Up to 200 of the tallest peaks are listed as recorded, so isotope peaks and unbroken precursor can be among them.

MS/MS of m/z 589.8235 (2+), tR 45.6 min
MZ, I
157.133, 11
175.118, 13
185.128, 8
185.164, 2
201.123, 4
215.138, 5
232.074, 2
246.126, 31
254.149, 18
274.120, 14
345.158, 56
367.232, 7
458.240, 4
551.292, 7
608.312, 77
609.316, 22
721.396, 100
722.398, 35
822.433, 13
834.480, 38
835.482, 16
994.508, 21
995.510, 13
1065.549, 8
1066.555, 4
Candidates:
1. LAC(+57.02)IIGTQFR | 0.99
Explained intensity: 91%
Precursor neutral mass: 1177.632 Da
Cleavage: one end was not made by the enzyme
Annotation: 157.13 [a2], 175.12 [y1], 185.13 [b2], 232.07 [int AC(+57.02)], 246.13 [int C(+57.02)I-CO], 274.12 [int C(+57.02)I], 345.16 [b3], 458.24 [b4], 551.29 [y4], 608.31 [y5], 609.32 [y5 M+1], 721.40 [y6], 722.40 [y6 M+1], 834.48 [y7], 835.48 [y7 M+1], 994.51 [y8], 995.51 [y8 M+1], 1065.55 [y9], 1066.56 [y9 M+1]

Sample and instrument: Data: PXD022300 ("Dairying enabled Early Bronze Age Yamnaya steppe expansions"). The biological source of the sample is Homo sapiens. Conditions of this sample: material: dental calculus (ancient). Enzymatic digestion was performed using trypsin. Mass spectrometer used: Q Exactive HF.